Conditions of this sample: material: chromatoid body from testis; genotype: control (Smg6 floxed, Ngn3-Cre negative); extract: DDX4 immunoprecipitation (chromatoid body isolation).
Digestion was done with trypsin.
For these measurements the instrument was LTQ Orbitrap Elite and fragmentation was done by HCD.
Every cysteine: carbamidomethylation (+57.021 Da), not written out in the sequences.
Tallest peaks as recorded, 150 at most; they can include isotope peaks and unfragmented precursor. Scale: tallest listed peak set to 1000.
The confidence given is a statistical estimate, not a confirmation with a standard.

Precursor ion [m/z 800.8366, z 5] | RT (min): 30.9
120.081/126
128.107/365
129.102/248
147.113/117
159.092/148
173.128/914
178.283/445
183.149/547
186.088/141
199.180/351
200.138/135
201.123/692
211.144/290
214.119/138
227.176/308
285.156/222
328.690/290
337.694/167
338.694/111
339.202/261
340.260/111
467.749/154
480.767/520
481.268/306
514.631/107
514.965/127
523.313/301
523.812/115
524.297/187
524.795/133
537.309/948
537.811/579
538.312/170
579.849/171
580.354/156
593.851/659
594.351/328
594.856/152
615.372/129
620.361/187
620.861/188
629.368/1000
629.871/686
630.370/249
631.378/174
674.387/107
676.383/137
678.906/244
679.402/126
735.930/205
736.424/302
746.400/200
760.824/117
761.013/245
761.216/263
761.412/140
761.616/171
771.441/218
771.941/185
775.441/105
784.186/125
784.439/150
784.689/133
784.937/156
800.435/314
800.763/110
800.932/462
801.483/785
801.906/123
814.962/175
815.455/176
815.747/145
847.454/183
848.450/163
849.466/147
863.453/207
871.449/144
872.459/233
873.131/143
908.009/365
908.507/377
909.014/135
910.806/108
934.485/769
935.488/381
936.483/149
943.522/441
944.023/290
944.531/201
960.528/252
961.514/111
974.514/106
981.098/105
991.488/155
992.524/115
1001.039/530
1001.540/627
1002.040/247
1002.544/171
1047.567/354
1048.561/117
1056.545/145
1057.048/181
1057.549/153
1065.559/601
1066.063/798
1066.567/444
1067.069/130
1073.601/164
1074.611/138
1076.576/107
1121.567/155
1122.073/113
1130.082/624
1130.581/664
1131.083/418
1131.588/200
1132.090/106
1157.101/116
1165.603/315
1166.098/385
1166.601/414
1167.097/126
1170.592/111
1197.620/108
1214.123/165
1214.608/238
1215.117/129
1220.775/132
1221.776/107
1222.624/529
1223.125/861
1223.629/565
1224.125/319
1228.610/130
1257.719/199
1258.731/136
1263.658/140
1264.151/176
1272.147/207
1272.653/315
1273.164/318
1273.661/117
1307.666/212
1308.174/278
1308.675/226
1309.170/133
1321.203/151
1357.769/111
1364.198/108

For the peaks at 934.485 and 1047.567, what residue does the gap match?
The residue mass of leucine or isoleucine (L/I) is 113.084, which matches the gap of 113.082.

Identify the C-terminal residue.
Lysine (K)

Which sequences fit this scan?
VTPIQTVHVGQLLAVNAEEDAWLRAQIISTDENKIK
P(correct): 0.99
Other possibilities: none found

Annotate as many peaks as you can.
147.113 is y1 | 746.400 is y6 | 847.454 is y7 | 934.485 is y8 | 467.749 is y8++ | 1047.567 is y9 | 814.962 is y14++ | 908.009 is y15++ | 943.522 is y16++ | 1001.039 is y17++ | 1065.559 is y18++ | 1130.082 is y19++ | 1165.603 is y20++ | 1222.624 is y21++ | 1272.147 is y22++ | 1307.666 is y23++ | 1364.198 is y24++ | 201.123 is b2 | 1321.203 is b24++ | 129.102 is y1-H2O | 992.524 is y17-NH3++ | 1056.545 is y18-H2O++ | 1121.567 is y19-NH3++ | 1157.101 is y20-NH3++ | 1214.123 is y21-NH3++ | 1263.658 is y22-NH3++ | 173.128 is a2 | 285.156 is internal VGQ | 339.202 is internal PIQ | 159.092 is Imm-W | 848.450 is y7 isotope | 908.507 is y15++ isotope | 909.014 is y15++ 2nd isotope | 935.488 is y8 isotope | 936.483 is y8 2nd isotope | 944.023 is y16++ isotope | 944.531 is y16++ 2nd isotope | 1001.540 is y17++ isotope | 1002.040 is y17++ 2nd isotope | 1002.544 is y17++ 3rd isotope | 1048.561 is y9 isotope | 1057.048 is y18-H2O++ isotope | 1057.549 is y18-H2O++ 2nd isotope | 1066.063 is y18++ isotope | 1066.567 is y18++ 2nd isotope | 1067.069 is y18++ 3rd isotope | 1122.073 is y19-NH3++ isotope | 1130.581 is y19++ isotope | 1131.083 is y19++ 2nd isotope | 1131.588 is y19++ 3rd isotope | 1166.098 is y20++ isotope | 1166.601 is y20++ 2nd isotope | 1167.097 is y20++ 3rd isotope | 1223.125 is y21++ isotope | 1223.629 is y21++ 2nd isotope | 1224.125 is y21++ 3rd isotope | 1264.151 is y22-NH3++ isotope | 1272.653 is y22++ isotope | 1273.164 is y22++ 2nd isotope | 1273.661 is y22++ 3rd isotope | 1308.174 is y23++ isotope | 1308.675 is y23++ 2nd isotope | 1309.170 is y23++ 3rd isotope